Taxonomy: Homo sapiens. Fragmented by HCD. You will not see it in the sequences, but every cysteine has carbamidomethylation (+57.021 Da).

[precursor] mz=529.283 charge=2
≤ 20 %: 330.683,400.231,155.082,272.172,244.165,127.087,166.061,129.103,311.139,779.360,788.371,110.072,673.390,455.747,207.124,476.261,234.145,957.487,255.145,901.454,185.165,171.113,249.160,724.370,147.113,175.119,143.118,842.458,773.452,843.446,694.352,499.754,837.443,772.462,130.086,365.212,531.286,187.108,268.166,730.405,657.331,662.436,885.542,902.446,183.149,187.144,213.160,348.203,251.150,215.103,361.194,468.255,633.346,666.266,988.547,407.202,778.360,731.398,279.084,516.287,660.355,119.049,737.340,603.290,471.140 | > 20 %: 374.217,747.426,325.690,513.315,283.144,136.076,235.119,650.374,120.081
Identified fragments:
ion	m/z
y1 +R	175.119
y2 +P	272.172
y3 +Q	400.231
y4 +L	513.315
y5 +H	650.374
y5++	325.690
y6 +P	747.426
y6++	374.217
y7++ +Y	455.747
b2 +FY	311.139
y2-NH3	255.145
y5-NH3	633.346
y6-NH3	730.405
a2	283.144
PH-CO internal	207.124
PH internal	235.119
HL internal	251.150
PHL internal	348.203
PHLQ internal	476.261
immonium H	110.072
immonium F	120.081
immonium Y	136.076
Match: FYPHLQPR (confident, 99%)
Intensity explained: 77%; Source protein: Sorting nexin-24 (SNX24, Q9Y343); Observed mass: 1056.551 Da; Residues whose order the peaks leave open: none